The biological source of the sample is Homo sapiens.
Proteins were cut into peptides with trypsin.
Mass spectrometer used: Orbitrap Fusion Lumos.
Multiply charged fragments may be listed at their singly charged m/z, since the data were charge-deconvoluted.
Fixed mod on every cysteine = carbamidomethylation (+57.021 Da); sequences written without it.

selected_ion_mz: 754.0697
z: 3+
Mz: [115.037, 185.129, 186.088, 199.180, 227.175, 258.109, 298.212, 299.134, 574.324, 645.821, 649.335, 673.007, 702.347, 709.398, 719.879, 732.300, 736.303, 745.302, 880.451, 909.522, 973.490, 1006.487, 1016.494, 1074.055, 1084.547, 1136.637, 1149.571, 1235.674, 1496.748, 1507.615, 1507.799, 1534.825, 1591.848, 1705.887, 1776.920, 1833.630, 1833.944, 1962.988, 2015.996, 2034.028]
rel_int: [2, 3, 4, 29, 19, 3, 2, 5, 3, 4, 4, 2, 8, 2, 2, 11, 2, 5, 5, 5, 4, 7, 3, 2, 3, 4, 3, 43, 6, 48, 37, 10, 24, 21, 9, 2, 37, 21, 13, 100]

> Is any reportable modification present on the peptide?
Yes, the following: a heavy SILAC label on K16 and a heavy SILAC label on R21.

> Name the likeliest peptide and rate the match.
IIAEGANGPTTPEADK[Label:13C(6)15N(2)]IFLER[Label:13C(6)15N(4)] (0.99)

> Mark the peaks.
* 185.129 = y1
* 574.324 = y4
* 1235.674 = y10
* 1534.825 = y13
* 1591.848 = y14
* 1705.887 = y15
* 1776.920 = y16
* 1962.988 = y18
* 2034.028 = y19
* 1074.055 = y20(2+)
* 227.175 = b2
* 298.212 = b3
* 1833.944 = b18
* 880.451 = y16-NH3(2+)
* 973.490 = y18-NH3(2+)
* 2015.996 = y19-H2O
* 199.180 = a2
* 186.088 = int AN
* 258.109 = int AEG